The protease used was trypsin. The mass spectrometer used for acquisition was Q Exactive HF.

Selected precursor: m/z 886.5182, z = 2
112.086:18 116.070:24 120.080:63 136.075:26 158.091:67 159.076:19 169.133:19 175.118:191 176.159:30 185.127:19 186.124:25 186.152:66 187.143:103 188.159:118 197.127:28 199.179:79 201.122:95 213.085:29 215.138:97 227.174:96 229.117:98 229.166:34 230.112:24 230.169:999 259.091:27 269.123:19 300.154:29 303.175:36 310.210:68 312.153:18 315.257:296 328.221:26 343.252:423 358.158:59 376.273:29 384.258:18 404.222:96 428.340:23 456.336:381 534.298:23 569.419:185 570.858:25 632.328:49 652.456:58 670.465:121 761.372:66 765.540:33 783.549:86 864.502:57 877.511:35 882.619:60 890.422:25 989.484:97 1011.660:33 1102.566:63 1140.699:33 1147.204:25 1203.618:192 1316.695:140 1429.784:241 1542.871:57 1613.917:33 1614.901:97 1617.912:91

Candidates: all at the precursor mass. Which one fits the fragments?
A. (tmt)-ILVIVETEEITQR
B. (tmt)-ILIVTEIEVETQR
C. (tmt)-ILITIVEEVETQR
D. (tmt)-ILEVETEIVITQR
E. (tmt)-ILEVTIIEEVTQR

The answer is C. Looking at matched b and y ions, we get 7 for A, 13 for B, 19 for C, 7 for D and 11 for E.

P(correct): 99%
Peak identities:
| m/z | ion |
|---|---|
| 112.086 | imm R-17 |
| 158.091 | y(1)-17 |
| 175.118 | y(1) |
| 187.143 | IT-28 internal |
| 197.127 | IT-18 internal |
| 199.179 | LI-28 internal |
| 201.122 | VE-28 internal |
| 215.138 | IT internal |
| 227.174 | LI internal |
| 229.117 | VE internal |
| 230.112 | TQ internal |
| 230.169 | whole tag |
| 259.091 | EE internal |
| 303.175 | y(2) |
| 310.210 | LIT-18 internal |
| 315.257 | a(1) |
| 328.221 | LIT internal |
| 343.252 | b(1) |
| 358.158 | VEE internal |
| 404.222 | y(3) |
| 428.340 | a(2) |
| 456.336 | b(2) |
| 569.419 | b(3) |
| 632.328 | y(5) |
| 652.456 | b(4)-18 |
| 670.465 | b(4) |
| 761.372 | y(6) |
| 765.540 | b(5)-18 |
| 783.549 | b(5) |
| 877.511 | parent-18^2 |
| 882.619 | b(6) |
| 890.422 | y(7) |
| 989.484 | y(8) |
| 1011.660 | b(7) |
| 1102.566 | y(9) |
| 1140.699 | b(8) |
| 1203.618 | y(10) |
| 1316.695 | y(11) |
| 1429.784 | y(12) |